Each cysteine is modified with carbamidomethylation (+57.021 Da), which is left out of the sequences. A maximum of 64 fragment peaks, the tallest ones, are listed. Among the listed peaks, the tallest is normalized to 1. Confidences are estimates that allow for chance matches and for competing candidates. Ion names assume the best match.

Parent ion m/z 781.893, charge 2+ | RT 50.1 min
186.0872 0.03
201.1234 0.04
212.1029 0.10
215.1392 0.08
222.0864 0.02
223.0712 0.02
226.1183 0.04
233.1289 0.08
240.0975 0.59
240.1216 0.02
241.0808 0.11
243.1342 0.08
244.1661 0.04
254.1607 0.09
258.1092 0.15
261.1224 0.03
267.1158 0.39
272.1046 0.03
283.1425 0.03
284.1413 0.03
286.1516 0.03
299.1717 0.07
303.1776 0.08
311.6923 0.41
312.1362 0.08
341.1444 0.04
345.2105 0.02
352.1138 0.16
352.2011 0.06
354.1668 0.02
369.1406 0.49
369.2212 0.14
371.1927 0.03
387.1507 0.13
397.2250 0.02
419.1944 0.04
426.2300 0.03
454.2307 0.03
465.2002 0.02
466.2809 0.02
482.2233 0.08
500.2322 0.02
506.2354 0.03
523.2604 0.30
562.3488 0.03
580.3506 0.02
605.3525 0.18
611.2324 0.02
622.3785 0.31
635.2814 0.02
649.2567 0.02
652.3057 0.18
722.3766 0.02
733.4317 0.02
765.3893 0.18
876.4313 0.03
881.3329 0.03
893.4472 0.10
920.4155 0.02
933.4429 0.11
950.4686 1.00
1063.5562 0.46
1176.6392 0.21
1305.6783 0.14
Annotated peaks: [(186.0872, "int GQ"), (215.1392, "int EL-CO"), (240.0975, "b2-H2O"), (241.0808, "b2-NH3"), (243.1342, "int EL"), (258.1092, "b2"), (286.1516, "y2-NH3"), (299.1717, "int LGQ"), (303.1776, "y2"), (369.1406, "b3-H2O"), (371.1927, "int QEL"), (387.1507, "b3"), (482.2233, "b4-H2O"), (500.2322, "b4"), (506.2354, "y4-NH3"), (523.2604, "y4"), (635.2814, "y5-NH3"), (652.3057, "y5"), (765.3893, "y6"), (893.4472, "y7"), (933.4429, "y8-NH3"), (950.4686, "y8"), (1063.5562, "y9"), (1176.6392, "y10"), (1305.6783, "y11")]
Likeliest peptide: EQELLGQIEGYQR
ID confidence: 0.99
PTMs: none; Chemical formula: C67H107N19O24; Theoretical neutral mass: 1561.7736 Da; Intensity explained: 63%; Cleavages seen: 9 of 12; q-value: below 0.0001; Species: Leishmania mexicana; Measured neutral mass: 1561.771 Da; Order not fixed by the main ion series: E1-Q2, G10-Y11, Q12-R13

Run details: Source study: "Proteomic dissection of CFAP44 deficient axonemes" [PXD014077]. The biological material was derived from Leishmania mexicana MHOM/GT/2001/U1103. The sample: strain: MHOM/GT/2001/U1103 Cas9 T7; material: flagellar skeletons (axonemes) of promastigotes; genotype: parental (Cas9 T7); extract: detergent- and salt-insoluble flagellar skeleton fraction. Proteolytic enzyme: trypsin. Run on Q Exactive, fragmented with HCD.